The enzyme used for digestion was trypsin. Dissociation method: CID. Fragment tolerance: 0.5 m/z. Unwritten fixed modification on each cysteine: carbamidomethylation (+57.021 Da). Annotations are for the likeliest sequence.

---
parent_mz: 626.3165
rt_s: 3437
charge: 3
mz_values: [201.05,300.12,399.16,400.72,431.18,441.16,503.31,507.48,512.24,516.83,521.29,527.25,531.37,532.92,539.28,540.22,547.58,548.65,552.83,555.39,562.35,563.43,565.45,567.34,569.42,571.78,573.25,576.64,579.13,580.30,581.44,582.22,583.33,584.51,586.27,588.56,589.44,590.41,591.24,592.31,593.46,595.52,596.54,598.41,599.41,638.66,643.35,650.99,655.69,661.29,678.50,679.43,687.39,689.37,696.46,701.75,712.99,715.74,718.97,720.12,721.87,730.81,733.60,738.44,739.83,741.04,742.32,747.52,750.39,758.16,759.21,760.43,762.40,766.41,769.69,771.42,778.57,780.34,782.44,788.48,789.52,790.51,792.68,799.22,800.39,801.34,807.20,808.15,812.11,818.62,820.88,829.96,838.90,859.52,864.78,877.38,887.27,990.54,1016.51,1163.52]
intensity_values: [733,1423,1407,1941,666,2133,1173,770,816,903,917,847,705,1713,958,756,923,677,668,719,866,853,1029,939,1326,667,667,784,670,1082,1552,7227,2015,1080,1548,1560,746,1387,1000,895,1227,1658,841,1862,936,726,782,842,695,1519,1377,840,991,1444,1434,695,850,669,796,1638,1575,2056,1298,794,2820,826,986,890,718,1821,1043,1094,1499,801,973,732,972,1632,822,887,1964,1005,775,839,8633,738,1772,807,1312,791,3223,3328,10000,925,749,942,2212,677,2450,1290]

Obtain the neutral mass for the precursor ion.
It is 1875.928 Da, since (m/z − 1.00728) × 3 gives that value.

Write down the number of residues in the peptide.
Residues: 16.

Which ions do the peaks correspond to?
838.90 is y14^2, 800.39 is y6, 582.22 is y9^2, 829.96 is y14-18^2, 739.83 is y12^2, 1016.51 is y8, 887.27 is y7, 441.16 is y3, 789.52 is y13^2, 689.37 is y11^2, 696.46 is b7-18, 300.12 is b3, 399.16 is b4, 1163.52 is y9, 539.28 is b10^2, 718.97 is b13^2, 801.34 is y6 isotope, 201.05 is b2, 638.66 is y10^2, 990.54 is b9, 431.18 is b8^2

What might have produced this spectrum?
TVVVTTIM(ox)ESPYVMYK
Reliability: 0.99

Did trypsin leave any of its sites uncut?
No.

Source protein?
Glutamate receptor 4 (Gria4, Q9Z2W8, Mus musculus), residues 416 to 431; it is shared, with other genes numbering 2.